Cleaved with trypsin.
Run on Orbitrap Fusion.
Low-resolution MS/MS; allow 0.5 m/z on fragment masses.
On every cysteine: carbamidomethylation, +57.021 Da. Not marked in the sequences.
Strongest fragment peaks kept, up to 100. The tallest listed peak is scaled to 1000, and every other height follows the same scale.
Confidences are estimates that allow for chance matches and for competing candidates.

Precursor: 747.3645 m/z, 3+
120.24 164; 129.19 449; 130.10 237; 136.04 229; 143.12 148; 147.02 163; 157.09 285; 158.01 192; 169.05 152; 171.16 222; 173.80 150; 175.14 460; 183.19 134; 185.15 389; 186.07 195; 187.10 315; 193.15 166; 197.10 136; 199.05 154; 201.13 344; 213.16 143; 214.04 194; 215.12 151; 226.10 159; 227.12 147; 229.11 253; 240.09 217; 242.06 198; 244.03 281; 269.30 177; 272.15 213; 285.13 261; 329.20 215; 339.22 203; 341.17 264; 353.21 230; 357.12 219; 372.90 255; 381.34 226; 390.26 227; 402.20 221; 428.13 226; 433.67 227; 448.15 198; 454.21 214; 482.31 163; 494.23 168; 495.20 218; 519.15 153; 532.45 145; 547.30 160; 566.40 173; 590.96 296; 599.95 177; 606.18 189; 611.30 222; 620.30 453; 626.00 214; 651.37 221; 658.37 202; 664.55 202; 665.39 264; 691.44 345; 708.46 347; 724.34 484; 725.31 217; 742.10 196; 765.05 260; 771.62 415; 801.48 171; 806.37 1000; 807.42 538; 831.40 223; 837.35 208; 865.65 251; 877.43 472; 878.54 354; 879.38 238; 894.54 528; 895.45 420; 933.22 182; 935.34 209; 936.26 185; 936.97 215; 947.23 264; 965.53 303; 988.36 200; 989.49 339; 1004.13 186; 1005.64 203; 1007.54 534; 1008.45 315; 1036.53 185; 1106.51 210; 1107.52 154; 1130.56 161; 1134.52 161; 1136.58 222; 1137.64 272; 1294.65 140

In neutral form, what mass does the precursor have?
That works out to 2239.072 Da: (m/z − 1.00728) × 3.

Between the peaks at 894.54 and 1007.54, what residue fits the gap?
Observed 113.00, residue mass 113.08, matched to leucine or isoleucine (L/I).

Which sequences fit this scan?
#1 TQDHEIIGIVEQADATESQR | 99%

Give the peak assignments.
y1 175.14
y3 390.26
y4 519.15
y5 620.30
y6 691.44
y7 806.37
y8 877.43
y10 1134.52
b4 482.31
b5 611.30
b6 724.34
b7 837.35
b8 894.54
b9 1007.54
b10 1106.51
y1-H2O 157.09
b2-NH3 213.16
b9-H2O 989.49
a4 454.21
b6 iso1 725.31
y7 iso1 807.42
b9 iso1 1008.45
b10 iso1 1107.52

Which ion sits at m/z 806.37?
m/z 806.37 is due to y7, that is, the last 7 residues (DATESQR), charge 1+.

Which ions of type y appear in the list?
y1, y3, y4, y5, y6, y7, y8 and y10.

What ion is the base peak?
The peak at m/z 806.37 is assigned to y7, which represents the last 7 residues (DATESQR), charge 1+.